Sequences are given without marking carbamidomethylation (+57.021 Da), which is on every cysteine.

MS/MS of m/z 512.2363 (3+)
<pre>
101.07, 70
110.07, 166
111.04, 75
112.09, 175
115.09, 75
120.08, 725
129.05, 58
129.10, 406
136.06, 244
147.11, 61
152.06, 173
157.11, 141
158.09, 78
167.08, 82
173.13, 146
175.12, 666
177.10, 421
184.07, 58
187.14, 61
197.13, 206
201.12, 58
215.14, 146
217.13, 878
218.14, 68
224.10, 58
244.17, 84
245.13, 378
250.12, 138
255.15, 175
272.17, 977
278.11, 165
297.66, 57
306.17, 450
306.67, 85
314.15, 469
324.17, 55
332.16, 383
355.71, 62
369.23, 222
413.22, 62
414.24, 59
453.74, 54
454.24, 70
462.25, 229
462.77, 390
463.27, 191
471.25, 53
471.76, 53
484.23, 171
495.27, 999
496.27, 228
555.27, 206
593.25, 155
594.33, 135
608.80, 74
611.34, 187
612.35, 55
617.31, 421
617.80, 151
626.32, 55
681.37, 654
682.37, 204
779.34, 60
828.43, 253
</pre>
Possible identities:
* M[Oxidation]PT[Phospho]ALDKALRS[Phospho]R	90%
Modifications: oxidation on M1, phosphorylation on T3 and phosphorylation on S11; Formula: C57H105N19O24P2S; Error: +6.2 ppm; Intensity explained: 31%; Precursor neutral mass: 1533.687 Da
Annotation:
120.08: a1
157.11: y1-H2O
175.12: y1
217.13: a2
244.17: y2-H3PO4
245.13: b2
314.15: b6-H3PO4++
324.17: y2-H2O
462.77: b8++
555.27: y9++
593.25: y4-H2O or b5-NH3
611.34: y4
612.35: y4 iso1

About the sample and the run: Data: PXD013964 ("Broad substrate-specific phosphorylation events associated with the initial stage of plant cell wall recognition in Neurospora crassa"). Derived from Neurospora crassa. Experimental condition: strain: FGSC 2489; genotype: wild type; medium: Vogel's salts, pre-grown on 2% sucrose; treatment: cellobiose; dose: 0.5%; time: 2 minute; extract: IMAC phosphopeptide enrichment. Spectra were acquired on Q Exactive. Fragment tolerance: 0.5 m/z.